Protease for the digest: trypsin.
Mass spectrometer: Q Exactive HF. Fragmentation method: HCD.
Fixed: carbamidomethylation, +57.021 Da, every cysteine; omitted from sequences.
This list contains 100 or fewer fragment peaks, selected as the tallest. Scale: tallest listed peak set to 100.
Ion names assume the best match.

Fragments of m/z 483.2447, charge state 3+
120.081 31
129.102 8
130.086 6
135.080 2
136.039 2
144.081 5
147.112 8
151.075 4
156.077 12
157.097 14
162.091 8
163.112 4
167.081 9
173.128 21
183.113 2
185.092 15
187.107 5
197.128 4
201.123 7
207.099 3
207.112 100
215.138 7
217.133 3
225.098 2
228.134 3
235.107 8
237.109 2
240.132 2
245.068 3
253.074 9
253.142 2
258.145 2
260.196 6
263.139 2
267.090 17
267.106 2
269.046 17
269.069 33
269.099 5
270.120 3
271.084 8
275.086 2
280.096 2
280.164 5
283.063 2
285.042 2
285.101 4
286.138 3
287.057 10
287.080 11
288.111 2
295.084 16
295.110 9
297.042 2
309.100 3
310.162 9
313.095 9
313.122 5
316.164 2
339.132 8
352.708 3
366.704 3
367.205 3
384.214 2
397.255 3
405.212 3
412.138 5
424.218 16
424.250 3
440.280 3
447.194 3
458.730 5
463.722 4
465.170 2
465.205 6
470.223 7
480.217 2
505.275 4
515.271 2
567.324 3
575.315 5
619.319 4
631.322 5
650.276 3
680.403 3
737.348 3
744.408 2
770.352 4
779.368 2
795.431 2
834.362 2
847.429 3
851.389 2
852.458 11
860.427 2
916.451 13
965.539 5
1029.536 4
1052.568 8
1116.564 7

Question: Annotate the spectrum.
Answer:
immonium F	120.081
y1-H2O	129.102
y1-NH3	130.086
y1	147.112
a2	207.112
b2	235.107
int SLG-H2O	240.132
int SLG	258.145
y2	260.196
int LGD	286.138
y5++	316.164
y3	397.255
y11+++	405.212
y8++	458.730
int PSLGD	470.223
y9++	515.271
y5-CH4SO	567.324
y5	631.322
y6-CH4SO	680.403
y6	744.408
y7-CH4SO	795.431
y8-CH4SO	852.458
y8	916.451
y9-CH4SO	965.539
y9	1029.536
y10-CH4SO	1052.568
y10	1116.564

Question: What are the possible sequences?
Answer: SFPSLGDLM[Oxidation]SHLK (confidence 99%)